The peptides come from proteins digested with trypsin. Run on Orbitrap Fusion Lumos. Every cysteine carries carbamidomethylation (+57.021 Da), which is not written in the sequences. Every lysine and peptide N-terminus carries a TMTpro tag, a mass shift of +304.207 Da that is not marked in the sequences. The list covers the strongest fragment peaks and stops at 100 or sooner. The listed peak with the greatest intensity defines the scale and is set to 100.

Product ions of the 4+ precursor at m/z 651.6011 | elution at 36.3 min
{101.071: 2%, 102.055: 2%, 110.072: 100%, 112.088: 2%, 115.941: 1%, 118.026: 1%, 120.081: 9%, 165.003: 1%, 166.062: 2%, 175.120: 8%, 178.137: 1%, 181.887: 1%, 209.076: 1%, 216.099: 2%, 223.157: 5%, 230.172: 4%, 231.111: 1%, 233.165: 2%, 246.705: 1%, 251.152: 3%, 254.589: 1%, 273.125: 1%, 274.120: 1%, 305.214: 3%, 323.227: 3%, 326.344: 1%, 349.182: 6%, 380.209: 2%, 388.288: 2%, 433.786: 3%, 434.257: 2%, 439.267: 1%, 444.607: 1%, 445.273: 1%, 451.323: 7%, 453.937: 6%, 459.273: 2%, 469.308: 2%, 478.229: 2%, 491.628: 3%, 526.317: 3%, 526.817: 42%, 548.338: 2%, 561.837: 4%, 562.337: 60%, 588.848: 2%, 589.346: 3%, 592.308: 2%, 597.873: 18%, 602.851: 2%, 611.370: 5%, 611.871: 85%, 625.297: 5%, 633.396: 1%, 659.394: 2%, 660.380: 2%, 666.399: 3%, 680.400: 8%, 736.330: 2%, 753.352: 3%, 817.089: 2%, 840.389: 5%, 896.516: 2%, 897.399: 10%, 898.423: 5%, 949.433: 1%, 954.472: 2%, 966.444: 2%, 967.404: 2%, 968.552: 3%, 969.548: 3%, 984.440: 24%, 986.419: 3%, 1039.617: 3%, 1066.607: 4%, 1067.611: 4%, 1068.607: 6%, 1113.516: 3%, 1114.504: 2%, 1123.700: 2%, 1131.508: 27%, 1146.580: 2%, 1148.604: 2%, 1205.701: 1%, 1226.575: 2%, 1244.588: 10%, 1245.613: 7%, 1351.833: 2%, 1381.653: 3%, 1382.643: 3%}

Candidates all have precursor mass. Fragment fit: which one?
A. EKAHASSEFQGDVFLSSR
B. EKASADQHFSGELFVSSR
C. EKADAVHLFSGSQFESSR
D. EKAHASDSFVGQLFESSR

It's C: EKADAVHLFSGSQFESSR. Per candidate, the matched b and y ions number 6 for A, 6 for B, 20 for C and 7 for D.

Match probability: 0.99
Interpreted peaks:
- immonium Q, 101.071
- immonium E, 102.055
- immonium H, 110.072
- immonium R-17, 112.088
- immonium F, 120.081
- y1, 175.120
- internal SQ, 216.099
- internal HL-28, 223.157
- internal HL, 251.152
- cleaved tag, 305.214
- y3, 349.182
- b2^2+, 433.786
- b1, 434.257
- b7^3+, 453.937
- b3^2+, 469.308
- y4, 478.229
- b8^3+, 491.628
- b4^2+, 526.817
- b5^2+, 562.337
- b6^2+, 611.871
- y5, 625.297
- b7^2+, 680.400
- y6-17, 736.330
- y6, 753.352
- y7, 840.389
- y8, 897.399
- y9-18, 966.444
- y9-17, 967.404
- y9, 984.440
- y10-18, 1113.516
- y10, 1131.508
- b6-17, 1205.701
- y11-18, 1226.575
- y11, 1244.588
- y12, 1381.653